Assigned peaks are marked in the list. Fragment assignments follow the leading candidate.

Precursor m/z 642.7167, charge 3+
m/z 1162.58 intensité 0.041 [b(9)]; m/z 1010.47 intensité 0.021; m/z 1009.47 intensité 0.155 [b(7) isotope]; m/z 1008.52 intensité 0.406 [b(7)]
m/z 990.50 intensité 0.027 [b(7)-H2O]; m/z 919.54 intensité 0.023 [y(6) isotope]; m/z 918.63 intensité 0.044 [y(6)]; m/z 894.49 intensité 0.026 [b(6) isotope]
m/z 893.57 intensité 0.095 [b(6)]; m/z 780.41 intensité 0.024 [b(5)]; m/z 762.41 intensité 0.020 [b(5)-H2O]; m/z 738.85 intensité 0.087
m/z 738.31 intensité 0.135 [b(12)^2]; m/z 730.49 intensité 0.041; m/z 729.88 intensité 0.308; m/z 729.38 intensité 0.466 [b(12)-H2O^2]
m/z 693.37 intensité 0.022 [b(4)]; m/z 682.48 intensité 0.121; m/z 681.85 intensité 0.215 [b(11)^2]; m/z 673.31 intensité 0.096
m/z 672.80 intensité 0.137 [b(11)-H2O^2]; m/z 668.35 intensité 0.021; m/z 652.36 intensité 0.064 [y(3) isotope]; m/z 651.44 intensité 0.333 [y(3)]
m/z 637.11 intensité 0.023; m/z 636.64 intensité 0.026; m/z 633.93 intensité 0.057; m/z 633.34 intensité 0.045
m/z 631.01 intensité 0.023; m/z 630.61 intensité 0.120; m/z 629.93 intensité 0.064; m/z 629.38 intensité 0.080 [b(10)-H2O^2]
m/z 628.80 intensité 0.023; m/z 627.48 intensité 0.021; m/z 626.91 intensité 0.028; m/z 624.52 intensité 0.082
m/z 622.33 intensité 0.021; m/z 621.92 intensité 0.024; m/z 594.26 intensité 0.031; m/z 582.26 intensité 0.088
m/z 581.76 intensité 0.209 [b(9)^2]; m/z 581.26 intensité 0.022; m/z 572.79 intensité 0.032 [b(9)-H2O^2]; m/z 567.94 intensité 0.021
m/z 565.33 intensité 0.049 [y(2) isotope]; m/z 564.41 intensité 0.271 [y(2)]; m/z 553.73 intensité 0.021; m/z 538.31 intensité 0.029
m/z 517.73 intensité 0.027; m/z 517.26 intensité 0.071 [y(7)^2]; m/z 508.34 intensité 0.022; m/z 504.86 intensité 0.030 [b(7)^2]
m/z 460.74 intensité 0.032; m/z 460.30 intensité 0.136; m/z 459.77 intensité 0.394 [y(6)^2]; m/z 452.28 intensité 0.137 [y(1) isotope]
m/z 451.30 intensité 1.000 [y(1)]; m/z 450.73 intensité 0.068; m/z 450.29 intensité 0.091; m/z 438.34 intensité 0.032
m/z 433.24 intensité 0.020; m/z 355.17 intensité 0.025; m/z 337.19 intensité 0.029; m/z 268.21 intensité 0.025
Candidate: [TMTpro]-LTSSSIDPGLSIK[TMTpro] (prob. 0.99)
Modified residues: a TMTpro tag on the N-terminus and a TMTpro tag on K13 | Calculated mass: 1925.1330 Da | Cleavages seen: 8 of 12 | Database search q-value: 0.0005 | Source protein: Deoxynucleotidyltransferase terminal-interacting protein 2 (DNTTIP2, Q5QJE6) | Position in protein: 559-571 | Protein's organism: Homo sapiens | Precursor neutral mass: 1925.128 Da | Residues whose order the peaks leave open: L1-S4, P8-G9

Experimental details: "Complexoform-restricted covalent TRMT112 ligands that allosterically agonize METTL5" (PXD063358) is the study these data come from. The sample analysed here came from Homo sapiens. The enzyme used for digestion was trypsin. Acquired with CID fragmentation. Fragment tolerance: 0.5 m/z.